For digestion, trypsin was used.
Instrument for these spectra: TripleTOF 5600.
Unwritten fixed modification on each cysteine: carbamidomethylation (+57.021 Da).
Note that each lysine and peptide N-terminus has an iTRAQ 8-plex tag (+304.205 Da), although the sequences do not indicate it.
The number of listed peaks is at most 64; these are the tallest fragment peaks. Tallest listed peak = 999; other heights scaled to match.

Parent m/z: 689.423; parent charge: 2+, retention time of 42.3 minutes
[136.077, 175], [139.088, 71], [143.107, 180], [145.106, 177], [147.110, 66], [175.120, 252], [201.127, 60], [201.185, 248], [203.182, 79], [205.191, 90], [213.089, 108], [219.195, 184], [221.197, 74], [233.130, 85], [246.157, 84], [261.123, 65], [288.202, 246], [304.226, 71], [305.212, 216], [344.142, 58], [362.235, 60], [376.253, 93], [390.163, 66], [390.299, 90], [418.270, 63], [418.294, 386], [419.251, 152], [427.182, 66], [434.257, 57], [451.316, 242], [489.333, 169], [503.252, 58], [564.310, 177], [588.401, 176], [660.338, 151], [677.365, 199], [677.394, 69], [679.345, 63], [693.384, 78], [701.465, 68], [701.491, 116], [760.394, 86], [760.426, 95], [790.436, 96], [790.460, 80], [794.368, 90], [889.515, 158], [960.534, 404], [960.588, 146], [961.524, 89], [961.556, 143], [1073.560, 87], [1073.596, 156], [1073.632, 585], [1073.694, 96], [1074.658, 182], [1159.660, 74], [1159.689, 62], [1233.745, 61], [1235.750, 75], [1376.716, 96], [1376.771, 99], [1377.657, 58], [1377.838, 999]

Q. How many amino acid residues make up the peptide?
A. A total of 9 residues.

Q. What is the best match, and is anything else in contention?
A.
1. LAVLPYELR, 99%

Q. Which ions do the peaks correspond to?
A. 136.077 is imm(Y), 175.120 is y1, 288.202 is y2, 305.212 is whole tag, 390.163 is int PYE, 390.299 is a1, 418.294 is b1, 489.333 is b2, 503.252 is int LPYE, 588.401 is b3, 660.338 is y5-NH3, 677.365 is y5, 701.491 is b4, 790.436 is y6, 889.515 is y7, 960.534 is y8, 1377.838 is p

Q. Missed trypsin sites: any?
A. Count: 0.